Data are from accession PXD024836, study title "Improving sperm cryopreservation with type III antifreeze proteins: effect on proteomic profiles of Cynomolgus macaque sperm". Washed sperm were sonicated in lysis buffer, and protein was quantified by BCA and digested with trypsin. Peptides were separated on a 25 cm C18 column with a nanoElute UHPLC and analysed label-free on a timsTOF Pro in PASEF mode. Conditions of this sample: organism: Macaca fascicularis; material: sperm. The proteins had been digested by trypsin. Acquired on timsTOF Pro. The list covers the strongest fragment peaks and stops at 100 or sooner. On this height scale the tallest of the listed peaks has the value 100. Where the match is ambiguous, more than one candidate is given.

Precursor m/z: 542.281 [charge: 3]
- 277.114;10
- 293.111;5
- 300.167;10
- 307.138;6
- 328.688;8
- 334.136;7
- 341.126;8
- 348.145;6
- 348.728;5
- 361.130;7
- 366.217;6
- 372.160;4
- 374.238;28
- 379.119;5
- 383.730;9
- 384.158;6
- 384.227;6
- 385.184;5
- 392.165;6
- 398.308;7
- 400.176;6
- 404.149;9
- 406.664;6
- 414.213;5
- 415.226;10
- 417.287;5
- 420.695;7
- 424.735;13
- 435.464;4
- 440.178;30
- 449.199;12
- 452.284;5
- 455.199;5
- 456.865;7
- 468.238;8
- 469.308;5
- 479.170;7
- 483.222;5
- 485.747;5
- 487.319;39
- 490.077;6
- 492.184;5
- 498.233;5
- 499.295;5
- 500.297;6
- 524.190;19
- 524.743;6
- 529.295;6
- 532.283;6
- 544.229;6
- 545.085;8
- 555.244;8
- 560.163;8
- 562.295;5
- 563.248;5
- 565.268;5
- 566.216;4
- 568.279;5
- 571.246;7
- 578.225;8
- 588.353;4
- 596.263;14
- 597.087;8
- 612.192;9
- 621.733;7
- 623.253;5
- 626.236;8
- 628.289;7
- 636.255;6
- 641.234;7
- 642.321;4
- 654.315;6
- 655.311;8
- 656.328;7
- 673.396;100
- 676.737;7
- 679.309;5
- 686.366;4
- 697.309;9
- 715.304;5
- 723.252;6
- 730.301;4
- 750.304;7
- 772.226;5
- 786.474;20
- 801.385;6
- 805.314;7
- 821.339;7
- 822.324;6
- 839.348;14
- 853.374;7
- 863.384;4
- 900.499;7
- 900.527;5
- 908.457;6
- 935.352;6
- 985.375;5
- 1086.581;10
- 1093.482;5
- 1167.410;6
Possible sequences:
* FEYVGENIWLGGIK [very strong]
PTMs: none
Elemental formula: C78H113N17O21
Share of listed intensity explained: 36%
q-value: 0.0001
Termini: one end was not made by the enzyme
Labelled peaks: 277.11 = b2+, 328.69 = y6-NH3++, 374.24 = y4+, 400.18 = int. VGEN, 440.18 = b3+, 449.20 = int. EYVG, 487.32 = y5+, 596.26 = b5+, 673.40 = y6+, 786.47 = y7+, 821.34 = b7-H2O+, 822.32 = b7-NH3+, 839.35 = b7+, 900.53 = y8+, 1086.58 = y10+